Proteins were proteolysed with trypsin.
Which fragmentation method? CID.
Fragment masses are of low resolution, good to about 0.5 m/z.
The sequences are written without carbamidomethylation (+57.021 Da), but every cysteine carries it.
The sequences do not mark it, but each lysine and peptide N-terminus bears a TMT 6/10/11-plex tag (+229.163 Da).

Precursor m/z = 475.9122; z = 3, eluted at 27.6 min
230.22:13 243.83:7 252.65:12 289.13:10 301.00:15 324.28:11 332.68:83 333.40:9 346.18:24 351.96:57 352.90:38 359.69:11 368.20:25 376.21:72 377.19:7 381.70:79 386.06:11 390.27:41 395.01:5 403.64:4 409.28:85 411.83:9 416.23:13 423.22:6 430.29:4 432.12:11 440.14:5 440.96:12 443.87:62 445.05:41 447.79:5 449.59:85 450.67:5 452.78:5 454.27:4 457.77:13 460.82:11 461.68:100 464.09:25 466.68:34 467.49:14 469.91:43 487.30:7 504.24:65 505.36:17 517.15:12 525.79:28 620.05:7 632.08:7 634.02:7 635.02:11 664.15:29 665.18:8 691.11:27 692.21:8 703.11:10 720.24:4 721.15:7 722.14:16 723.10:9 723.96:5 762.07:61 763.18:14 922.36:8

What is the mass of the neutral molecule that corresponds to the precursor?
It comes to 1424.715 Da, via (m/z − 1.00728) × 3.

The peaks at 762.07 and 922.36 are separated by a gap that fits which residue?
Here the gap is 160.29, a match for cysteine (C) with carbamidomethylation with its residue mass of 160.03.

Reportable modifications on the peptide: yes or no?
Nope.

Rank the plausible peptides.
ETCAACQK - very high, 99%

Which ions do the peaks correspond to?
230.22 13 n/a
243.83 7 n/a
252.65 12 y2++
289.13 10 n/a
301.00 15 n/a
324.28 11 n/a
332.68 83 y3++
333.40 9 n/a
346.18 24 b4++
351.96 57 n/a
352.90 38 n/a
359.69 11 n/a
368.20 25 y4++
376.21 72 y1+
377.19 7 y1+ isotope
381.70 79 b5++
386.06 11 n/a
390.27 41 n/a
395.01 5 n/a
403.64 4 y5++
409.28 85 n/a
411.83 9 n/a
416.23 13 n/a
423.22 6 n/a
430.29 4 n/a
432.12 11 a2+
440.14 5 n/a
440.96 12 n/a
443.87 62 n/a
445.05 41 n/a
447.79 5 n/a
449.59 85 n/a
450.67 5 n/a
452.78 5 n/a
454.27 4 n/a
457.77 13 n/a
460.82 11 n/a
461.68 100 b6++
464.09 25 n/a
466.68 34 n/a
467.49 14 n/a
469.91 43 prec-H2O+++
487.30 7 n/a
504.24 65 y2+
505.36 17 y2+ isotope
517.15 12 n/a
525.79 28 n/a
620.05 7 b3+
632.08 7 n/a
634.02 7 n/a
635.02 11 n/a
664.15 29 y3+
665.18 8 y3+ isotope
691.11 27 b4+
692.21 8 b4+ isotope
703.11 10 n/a
720.24 4 n/a
721.15 7 n/a
722.14 16 n/a
723.10 9 n/a
723.96 5 n/a
762.07 61 b5+
763.18 14 b5+ isotope
922.36 8 b6+